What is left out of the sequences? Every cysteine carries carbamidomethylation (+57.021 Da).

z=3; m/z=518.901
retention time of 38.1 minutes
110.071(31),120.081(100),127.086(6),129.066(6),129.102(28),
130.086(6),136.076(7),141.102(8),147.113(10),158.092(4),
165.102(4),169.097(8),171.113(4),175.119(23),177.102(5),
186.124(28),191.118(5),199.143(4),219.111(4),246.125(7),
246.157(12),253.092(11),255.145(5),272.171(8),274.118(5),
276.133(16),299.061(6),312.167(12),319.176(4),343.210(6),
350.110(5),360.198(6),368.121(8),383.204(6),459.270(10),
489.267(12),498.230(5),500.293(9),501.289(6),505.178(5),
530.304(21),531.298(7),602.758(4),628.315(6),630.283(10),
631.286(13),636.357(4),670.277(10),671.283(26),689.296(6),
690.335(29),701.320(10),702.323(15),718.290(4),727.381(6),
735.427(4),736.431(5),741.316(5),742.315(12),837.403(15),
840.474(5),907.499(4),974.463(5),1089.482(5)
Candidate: NVHDN(deam)HFCAVNAR
Match confidence: probable
Modifications: deamidation on N5
Molecular formula: C64H95N23O21S
Monoisotopic mass: 1553.6794 Da
Share of listed intensity explained: 48%
Backbone bonds with an ion: 10 of 12
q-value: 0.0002
Precursor neutral mass: 1553.681 Da
Order not shown by the fragments: N1-H3
Fragment assignments: 110.071 is imm. H; 120.081 is imm. F; 158.092 is y1-NH3+; 171.113 is internal AV; 175.119 is y1+; 186.124 is a2+; 246.157 is y2+; 253.092 is internal HD; 360.198 is y3+; 368.121 is internal HDN(deam); 459.270 is y4+; 505.178 is internal HDN(deam)H; 530.304 is y5+; 602.758 is y10++; 690.335 is y6+; 718.290 is b6+; 837.403 is y7+; 974.463 is y8+; 1089.482 is y9+

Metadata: The biological material was derived from Mus musculus. The sample: material: whole brain lysate immunoprecipitate; treatment: control IgG IP; extract: gel plug in-gel tryptic digest. Enzyme: trypsin. The spectra come from Q Exactive Plus, and fragmentation was by HCD.